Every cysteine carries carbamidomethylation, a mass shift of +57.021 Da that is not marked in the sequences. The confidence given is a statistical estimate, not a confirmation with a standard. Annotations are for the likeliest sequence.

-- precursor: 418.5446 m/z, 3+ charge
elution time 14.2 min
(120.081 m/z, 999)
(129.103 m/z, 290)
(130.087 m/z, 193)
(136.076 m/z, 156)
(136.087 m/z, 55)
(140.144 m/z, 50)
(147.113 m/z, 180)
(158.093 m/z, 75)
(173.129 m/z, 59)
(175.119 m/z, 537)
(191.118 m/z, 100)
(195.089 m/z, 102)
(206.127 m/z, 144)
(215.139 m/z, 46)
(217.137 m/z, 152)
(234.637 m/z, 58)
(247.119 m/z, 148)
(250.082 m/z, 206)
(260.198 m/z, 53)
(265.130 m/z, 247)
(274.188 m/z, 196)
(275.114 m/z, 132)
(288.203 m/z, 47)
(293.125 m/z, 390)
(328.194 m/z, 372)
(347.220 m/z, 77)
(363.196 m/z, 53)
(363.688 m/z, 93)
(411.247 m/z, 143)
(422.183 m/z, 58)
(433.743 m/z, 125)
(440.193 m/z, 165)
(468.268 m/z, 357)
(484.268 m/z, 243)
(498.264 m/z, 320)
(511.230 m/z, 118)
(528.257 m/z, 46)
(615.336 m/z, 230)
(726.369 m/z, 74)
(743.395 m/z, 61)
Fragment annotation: 120.08: Imm-F, 158.09: y1-NH3, 175.12: y1, 195.09: internal GH, 206.13: y3++, 234.64: y4++, 265.13: a2, 274.19: y2, 275.11: b2-H2O, 293.13: b2, 363.69: y6-NH3++, 411.25: y3, 422.18: b3-H2O, 440.19: b3, 468.27: y4, 511.23: b4, 615.34: y5, 726.37: y6-NH3, 743.40: y6
Top hit: [Delta:H(2)C(2)]-EHFAQFGHVR - medium, 80% / anything else - very low, 20%
Observed mass: 1252.612 Da

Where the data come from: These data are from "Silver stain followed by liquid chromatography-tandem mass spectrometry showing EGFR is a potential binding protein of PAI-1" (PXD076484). This sample is of Homo sapiens origin. Sample details: strain: Panc-1; material: pancreatic ductal adenocarcinoma cells; treatment: pull-down with bait Flag-PAI-1; extract: anti-Flag immunoprecipitate. Proteins were proteolysed with trypsin. Instrument: Q Exactive Plus, HCD.